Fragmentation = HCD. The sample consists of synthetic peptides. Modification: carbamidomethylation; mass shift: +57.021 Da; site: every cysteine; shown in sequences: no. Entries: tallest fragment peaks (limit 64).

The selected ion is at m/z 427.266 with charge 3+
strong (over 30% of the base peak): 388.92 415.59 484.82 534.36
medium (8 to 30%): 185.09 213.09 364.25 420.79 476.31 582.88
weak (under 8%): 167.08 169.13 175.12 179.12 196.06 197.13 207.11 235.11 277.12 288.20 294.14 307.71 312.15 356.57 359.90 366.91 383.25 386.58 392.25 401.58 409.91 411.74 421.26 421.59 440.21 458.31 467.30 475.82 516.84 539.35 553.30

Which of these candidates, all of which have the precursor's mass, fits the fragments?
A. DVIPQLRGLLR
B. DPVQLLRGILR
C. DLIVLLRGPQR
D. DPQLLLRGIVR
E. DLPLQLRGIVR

Choice B, DPVQLLRGILR. b and y ion matches: 8 for A, 14 for B, 2 for C, 4 for D and 2 for E.

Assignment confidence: 0.99
Peak annotations: 484.82 = y8++, 534.36 = y9++, 388.92 = y10+++, 476.31 = y8-NH3++, 420.79 = y7++, 185.09 = a2+, 364.25 = y6++, 213.09 = b2+, 582.88 = y10++, 307.71 = y5++, 312.15 = b3+, 356.57 = y9+++, 458.31 = y4+, 169.13 = int. PV-CO, 421.59 = precursor-NH3+++, 440.21 = b4+, 175.12 = y1+, 197.13 = int. PV, 294.14 = b3-H2O+, 421.26 = precursor-H2O+++, 553.30 = b5+, 411.74 = b7++, 288.20 = y2+